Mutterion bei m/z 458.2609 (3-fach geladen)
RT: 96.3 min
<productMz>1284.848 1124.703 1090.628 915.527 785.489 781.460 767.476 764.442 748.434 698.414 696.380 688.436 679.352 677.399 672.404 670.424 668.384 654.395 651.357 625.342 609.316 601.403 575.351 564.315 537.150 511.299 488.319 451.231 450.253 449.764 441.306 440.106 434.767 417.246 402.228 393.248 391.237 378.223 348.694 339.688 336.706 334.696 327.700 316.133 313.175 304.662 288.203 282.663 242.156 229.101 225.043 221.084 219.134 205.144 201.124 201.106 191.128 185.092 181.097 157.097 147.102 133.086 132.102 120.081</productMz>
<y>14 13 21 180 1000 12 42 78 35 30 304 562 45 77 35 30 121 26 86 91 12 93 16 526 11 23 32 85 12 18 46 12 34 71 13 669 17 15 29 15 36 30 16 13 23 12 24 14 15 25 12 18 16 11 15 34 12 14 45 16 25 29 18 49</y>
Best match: SPRGINAIFERL
Confidence in the match: 0.99
Mass error: -1.0 ppm | Share of listed intensity explained: 30% | Cleavages seen: 8 of 11 | Protein match: Pre-mRNA-splicing factor CWC22 homolog (CWC22, Q9HCG8) | Residues: 308-319 | Taxon: Homo sapiens | Residues the ladder does not order: S1-P2, R3-I5
Explained peaks: 120.081 = imm F, 132.102 = y1+, 157.097 = a2+, 185.092 = b2+, 282.663 = y4++, 288.203 = y2+, 304.662 = b6-NH3++, 313.175 = b6++, 339.688 = b7-H2O++, 348.694 = b7++, 417.246 = y3+, 511.299 = b5+, 564.315 = y4+, 625.342 = b6+, 668.384 = a7+, 677.399 = y5+, 679.352 = b7-NH3+, 696.380 = b7+, 748.434 = y6+

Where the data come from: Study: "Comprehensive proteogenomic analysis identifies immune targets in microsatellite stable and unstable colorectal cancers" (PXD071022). The sample material stems from Homo sapiens. Sample conditions: material: primary tumor tissue (colon); clinical group: colorectal adenocarcinoma; extract: HLA class I peptides (W6/32 immunoprecipitation). Enzyme: none (no digestion step). MS/MS acquired on Orbitrap Ascend.